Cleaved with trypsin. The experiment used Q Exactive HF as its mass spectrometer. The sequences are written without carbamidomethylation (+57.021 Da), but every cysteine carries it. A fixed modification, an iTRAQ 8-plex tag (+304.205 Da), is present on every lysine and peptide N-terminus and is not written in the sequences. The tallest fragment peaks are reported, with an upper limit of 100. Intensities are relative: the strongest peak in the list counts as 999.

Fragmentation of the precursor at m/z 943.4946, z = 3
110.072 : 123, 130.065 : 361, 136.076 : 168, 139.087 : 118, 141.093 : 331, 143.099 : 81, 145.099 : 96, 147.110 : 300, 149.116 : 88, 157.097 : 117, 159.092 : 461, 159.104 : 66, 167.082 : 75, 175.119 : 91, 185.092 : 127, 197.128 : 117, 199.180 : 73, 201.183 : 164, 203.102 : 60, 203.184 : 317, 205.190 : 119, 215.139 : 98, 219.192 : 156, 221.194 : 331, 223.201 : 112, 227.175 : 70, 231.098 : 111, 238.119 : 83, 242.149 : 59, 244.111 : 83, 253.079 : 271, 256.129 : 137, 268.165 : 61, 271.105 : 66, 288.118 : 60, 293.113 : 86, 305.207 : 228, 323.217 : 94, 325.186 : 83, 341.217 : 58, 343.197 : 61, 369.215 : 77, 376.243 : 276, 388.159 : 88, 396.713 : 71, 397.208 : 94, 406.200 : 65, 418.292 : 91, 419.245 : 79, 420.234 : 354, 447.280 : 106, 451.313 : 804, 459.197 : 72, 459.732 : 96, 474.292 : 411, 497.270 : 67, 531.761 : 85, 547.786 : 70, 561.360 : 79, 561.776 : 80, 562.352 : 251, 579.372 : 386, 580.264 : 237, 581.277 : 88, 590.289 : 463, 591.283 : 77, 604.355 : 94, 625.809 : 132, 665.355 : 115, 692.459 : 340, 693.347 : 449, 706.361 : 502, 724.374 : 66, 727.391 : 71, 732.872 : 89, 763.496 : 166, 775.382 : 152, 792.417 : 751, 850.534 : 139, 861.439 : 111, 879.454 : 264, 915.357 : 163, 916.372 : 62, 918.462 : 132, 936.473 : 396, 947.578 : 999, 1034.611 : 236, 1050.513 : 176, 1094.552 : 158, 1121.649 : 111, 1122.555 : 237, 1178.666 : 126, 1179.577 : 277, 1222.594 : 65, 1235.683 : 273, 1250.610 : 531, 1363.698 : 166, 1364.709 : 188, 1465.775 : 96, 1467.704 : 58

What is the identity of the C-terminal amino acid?
The residue is lysine (K).

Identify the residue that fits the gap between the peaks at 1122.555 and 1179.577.
Spacing 57.022 -> glycine (G), residue mass 57.021.

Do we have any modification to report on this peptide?
No modification to report.

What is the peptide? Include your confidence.
1) DCIVSGWGALTEGGSSPSALQK (near certain, 99%)

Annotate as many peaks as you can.
157.097 = SP-CO internal; 159.092 = Imm-W; 167.082 = SP-H2O internal; 185.092 = SP internal; 197.128 = LT-H2O internal; 203.102 = TE-CO internal; 215.139 = LT internal; 231.098 = TE internal; 238.119 = PSA-H2O internal; 242.149 = LQ internal; 256.129 = PSA internal; 288.118 = TEG internal; 343.197 = GALT internal; 369.215 = PSAL internal; 388.159 = SGWG internal; 420.234 = b1; 451.313 = y1; 474.292 = y6++; 497.270 = PSALQ internal; 561.360 = y2-H2O; 562.352 = y2-NH3; 579.372 = y2; 580.264 = b2; 665.355 = a3; 692.459 = y3; 693.347 = b3; 724.374 = y12-H2O++; 763.496 = y4; 792.417 = b4; 850.534 = y5; 861.439 = b5-H2O; 879.454 = b5; 918.462 = b6-H2O; 936.473 = b6; 947.578 = y6; 1034.611 = y7; 1094.552 = a7; 1121.649 = y8; 1122.555 = b7; 1178.666 = y9; 1179.577 = b8; 1235.683 = y10; 1250.610 = b9; 1363.698 = b10; 1364.709 = y11; 1465.775 = y12

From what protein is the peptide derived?
Trypsinogen 2 (C7M84_012950, A0A3R7M136), residues 160 to 181; the same sequence is also encoded elsewhere (other genes: 4).